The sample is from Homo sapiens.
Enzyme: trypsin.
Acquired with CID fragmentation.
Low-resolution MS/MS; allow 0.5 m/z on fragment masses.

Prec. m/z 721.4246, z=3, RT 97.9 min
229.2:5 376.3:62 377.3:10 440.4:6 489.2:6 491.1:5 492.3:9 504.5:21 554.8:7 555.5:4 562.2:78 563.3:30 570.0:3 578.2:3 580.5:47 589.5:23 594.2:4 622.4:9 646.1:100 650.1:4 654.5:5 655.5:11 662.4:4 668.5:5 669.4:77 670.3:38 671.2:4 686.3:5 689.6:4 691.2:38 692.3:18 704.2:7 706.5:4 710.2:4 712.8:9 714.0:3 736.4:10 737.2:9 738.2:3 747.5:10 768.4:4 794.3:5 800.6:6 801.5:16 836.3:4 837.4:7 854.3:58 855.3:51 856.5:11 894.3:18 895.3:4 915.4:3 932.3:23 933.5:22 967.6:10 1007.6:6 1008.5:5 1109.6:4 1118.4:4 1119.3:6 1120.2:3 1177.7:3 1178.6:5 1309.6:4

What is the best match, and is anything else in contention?
[TMT6plex]-VNLIPQITSIYEWK[TMT6plex] (firm)

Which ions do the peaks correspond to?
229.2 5 n/a
376.3 62 y1
377.3 10 y1 iso1
440.4 6 n/a
489.2 6 n/a
491.1 5 n/a
492.3 9 n/a
504.5 21 b7 2+
554.8 7 b8 2+
555.5 4 n/a
562.2 78 y2
563.3 30 y2 iso1
570.0 3 n/a
578.2 3 y7 2+
580.5 47 n/a
589.5 23 b9-H2O 2+
594.2 4 n/a
622.4 9 n/a
646.1 100 b10-H2O 2+
650.1 4 n/a
654.5 5 n/a
655.5 11 n/a
662.4 4 n/a
668.5 5 n/a
669.4 77 b4
670.3 38 b4 iso1
671.2 4 n/a
686.3 5 n/a
689.6 4 n/a
691.2 38 y3
692.3 18 y3 iso1
704.2 7 n/a
706.5 4 n/a
710.2 4 n/a
712.8 9 n/a
714.0 3 n/a
736.4 10 b11 2+
737.2 9 n/a
738.2 3 n/a
747.5 10 y10 2+
768.4 4 n/a
794.3 5 n/a
800.6 6 n/a
801.5 16 n/a
836.3 4 y4-H2O
837.4 7 y4-NH3
854.3 58 y4
855.3 51 n/a
856.5 11 n/a
894.3 18 b6 or b13 2+
895.3 4 n/a
915.4 3 n/a
932.3 23 n/a
933.5 22 n/a
967.6 10 y5
1007.6 6 b7
1008.5 5 n/a
1109.6 4 n/a
1118.4 4 n/a
1119.3 6 n/a
1120.2 3 n/a
1177.7 3 b9-H2O
1178.6 5 b9-NH3
1309.6 4 n/a